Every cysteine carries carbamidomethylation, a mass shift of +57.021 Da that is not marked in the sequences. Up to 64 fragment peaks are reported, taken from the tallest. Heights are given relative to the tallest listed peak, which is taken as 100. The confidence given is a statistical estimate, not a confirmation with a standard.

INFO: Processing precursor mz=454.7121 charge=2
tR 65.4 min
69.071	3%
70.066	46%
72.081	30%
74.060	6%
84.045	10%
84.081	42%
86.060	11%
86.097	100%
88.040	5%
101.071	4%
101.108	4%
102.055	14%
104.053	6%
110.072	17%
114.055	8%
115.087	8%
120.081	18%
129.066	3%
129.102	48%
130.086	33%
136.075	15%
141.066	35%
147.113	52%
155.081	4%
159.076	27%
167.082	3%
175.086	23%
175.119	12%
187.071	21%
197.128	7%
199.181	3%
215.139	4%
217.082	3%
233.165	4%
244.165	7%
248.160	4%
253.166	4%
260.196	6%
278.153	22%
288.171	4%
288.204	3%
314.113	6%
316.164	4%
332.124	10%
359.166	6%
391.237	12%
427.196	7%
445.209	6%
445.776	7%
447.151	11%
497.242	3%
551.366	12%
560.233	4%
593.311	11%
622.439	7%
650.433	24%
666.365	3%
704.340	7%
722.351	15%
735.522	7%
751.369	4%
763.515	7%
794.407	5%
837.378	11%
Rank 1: ADEW[Oxidation]LMK (90%)
Modified residues: oxidation on W4 | Chemical formula: C40H61N9O13S | Monoisotopic mass: 907.4110 Da | Share of listed intensity explained: 54% | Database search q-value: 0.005 | Measured neutral mass: 907.410 Da
Matched peaks:
imm(L/I)	86.097
y1	147.113
y1-H2O	129.102
imm(K-NH3)	84.081
y1-NH3	130.086
a2	159.076
y2	278.153
b2	187.071
y5	722.351
imm(E)	102.055
y3	391.237
y6	837.378
int. DEW[Oxidation]	447.151
y4	593.311
imm(E-H2O)	84.045
int. EW[Oxidation]L-H2O	427.196
y5-H2O	704.340
imm(M)	104.053
int. EW[Oxidation]L	445.209
imm(D)	88.040
imm(K)	101.108
int. DEW[Oxidation]L	560.233

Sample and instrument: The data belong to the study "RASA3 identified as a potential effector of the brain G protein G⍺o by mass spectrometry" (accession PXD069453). The biological source of the sample is Mus musculus. Experimental condition: material: whole brain lysate immunoprecipitate; treatment: anti-Gαo IP, GDP; dose: 100 µM nucleotide; extract: gel plug in-gel tryptic digest. Digest: trypsin. Note that the data were acquired on Q Exactive Plus with HCD fragmentation.